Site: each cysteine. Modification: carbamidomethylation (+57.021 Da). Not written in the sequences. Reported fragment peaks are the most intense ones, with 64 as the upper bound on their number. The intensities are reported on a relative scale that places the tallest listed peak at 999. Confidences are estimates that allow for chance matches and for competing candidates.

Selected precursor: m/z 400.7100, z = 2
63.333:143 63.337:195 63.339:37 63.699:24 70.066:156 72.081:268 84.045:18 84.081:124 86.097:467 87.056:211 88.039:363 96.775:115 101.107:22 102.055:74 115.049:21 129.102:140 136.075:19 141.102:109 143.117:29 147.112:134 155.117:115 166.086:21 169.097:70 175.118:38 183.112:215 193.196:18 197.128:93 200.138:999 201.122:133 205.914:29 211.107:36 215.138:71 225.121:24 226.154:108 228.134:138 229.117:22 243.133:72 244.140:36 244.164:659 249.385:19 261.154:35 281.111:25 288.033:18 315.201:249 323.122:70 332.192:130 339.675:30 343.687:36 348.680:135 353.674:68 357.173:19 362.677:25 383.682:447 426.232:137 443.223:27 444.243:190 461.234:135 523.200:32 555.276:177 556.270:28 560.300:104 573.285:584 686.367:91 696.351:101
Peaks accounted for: imm. P = 70.066 | imm. E-H2O = 84.045 | imm. K-NH3 = 84.081 | imm. L/I = 86.097 | a1 = 87.056 | imm. K = 101.107 | imm. E = 102.055 | y1-H2O = 129.102 | AP-CO internal = 141.102 | y1 = 147.112 | AP internal = 169.097 | a2 = 200.138 | b2-NH3 = 211.107 | LE-CO internal = 215.138 | LE-H2O internal = 225.121 | y2-H2O = 226.154 | b2 = 228.134 | LE internal = 243.133 | y2 = 244.164 | y3 = 315.201 | y6++ = 343.687 | b3 = 357.173 | y4-H2O = 426.232 | y4 = 444.243 | y5-H2O = 555.276 | y5 = 573.285 | y6 = 686.367
Peptide: NLEEAPK
Certainty: 0.99
Mass error: -2.7 ppm; Bonds covered: 6 of 6; Neutral mass: 799.405 Da

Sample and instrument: Conditions of this sample: organism: Synechococcus; treatment: cyanophage infection. enzyme=trypsin. The instrument was Q Exactive, and the fragmentation method was HCD.